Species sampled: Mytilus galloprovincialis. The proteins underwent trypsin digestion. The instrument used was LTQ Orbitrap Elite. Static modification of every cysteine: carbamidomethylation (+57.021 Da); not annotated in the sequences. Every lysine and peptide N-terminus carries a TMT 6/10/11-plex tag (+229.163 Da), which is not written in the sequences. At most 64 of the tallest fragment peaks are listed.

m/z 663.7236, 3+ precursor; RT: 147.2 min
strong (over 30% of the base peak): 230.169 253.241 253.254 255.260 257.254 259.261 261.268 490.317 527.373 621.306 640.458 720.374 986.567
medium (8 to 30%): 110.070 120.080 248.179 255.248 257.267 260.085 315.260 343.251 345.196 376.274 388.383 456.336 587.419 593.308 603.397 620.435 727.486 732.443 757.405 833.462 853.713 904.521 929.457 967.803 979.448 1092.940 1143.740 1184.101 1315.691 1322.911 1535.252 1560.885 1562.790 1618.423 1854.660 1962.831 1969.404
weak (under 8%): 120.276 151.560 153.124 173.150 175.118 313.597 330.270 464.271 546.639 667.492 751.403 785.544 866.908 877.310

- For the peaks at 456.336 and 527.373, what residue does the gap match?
  The difference is 71.037, which corresponds to alanine (A), residue mass 71.037.

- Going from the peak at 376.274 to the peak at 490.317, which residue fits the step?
  Spacing 114.043 -> asparagine (N), residue mass 114.043.

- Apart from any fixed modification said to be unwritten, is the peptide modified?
  No modification to report.

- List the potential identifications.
  LLALSSGDVATEINK, high, 99%

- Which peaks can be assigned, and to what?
  230.17 -> cleaved tag, 260.09 -> SGD internal, 315.26 -> a(1), 343.25 -> b(1), 376.27 -> y(1), 456.34 -> b(2), 490.32 -> y(2), 527.37 -> b(3), 603.40 -> y(3), 640.46 -> b(4), 727.49 -> b(5), 732.44 -> y(4), 904.52 -> y(6), 986.57 -> b(8)